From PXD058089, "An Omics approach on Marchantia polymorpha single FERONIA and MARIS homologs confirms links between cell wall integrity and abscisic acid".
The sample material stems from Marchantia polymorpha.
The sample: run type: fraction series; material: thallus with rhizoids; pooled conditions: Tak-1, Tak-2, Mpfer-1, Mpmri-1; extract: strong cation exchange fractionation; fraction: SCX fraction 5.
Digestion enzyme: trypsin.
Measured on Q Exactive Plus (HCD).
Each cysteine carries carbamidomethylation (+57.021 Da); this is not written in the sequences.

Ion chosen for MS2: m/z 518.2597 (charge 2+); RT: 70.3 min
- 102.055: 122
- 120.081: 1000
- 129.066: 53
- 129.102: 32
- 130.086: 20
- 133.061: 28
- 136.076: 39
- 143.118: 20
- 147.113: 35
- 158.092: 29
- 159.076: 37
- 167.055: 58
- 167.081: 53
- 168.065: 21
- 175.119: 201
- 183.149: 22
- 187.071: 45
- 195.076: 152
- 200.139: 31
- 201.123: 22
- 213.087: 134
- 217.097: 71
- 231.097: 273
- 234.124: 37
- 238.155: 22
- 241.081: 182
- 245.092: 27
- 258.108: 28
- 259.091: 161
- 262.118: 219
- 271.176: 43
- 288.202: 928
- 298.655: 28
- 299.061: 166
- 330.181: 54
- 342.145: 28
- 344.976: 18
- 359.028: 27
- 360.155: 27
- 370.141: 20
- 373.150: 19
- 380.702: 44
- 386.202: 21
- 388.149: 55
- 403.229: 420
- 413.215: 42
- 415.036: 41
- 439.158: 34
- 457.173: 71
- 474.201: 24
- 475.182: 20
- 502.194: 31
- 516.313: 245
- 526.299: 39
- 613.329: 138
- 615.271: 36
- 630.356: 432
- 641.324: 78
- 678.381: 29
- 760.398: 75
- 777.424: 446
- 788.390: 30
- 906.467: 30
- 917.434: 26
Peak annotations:
* 102.055 = a1
* 120.081 = F immonium
* 158.092 = y1-NH3
* 175.119 = y1
* 231.097 = a2
* 234.124 = internal FN-CO
* 241.081 = b2-H2O
* 259.091 = b2
* 262.118 = internal FN
* 271.176 = y2-NH3
* 288.202 = y2
* 380.702 = y6-NH3++
* 386.202 = y3-NH3
* 388.149 = b3-H2O
* 403.229 = y3
* 502.194 = b4-H2O
* 516.313 = y4
* 613.329 = y5-NH3
* 615.271 = b5-H2O
* 630.356 = y5
* 760.398 = y6-NH3
* 777.424 = y6
* 906.467 = y7
Ranking:
1) EEFNIDLR: 99%
Modified residues: none
Monoisotopic mass: 1034.5033 Da
Matched intensity: 75%
Bonds covered: 7 of 7
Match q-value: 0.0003
Protein match: ACT domain-containing protein (AXG93_3491s1010, A0A176VPN1)
Taxon: Marchantia polymorpha
Measured neutral mass: 1034.505 Da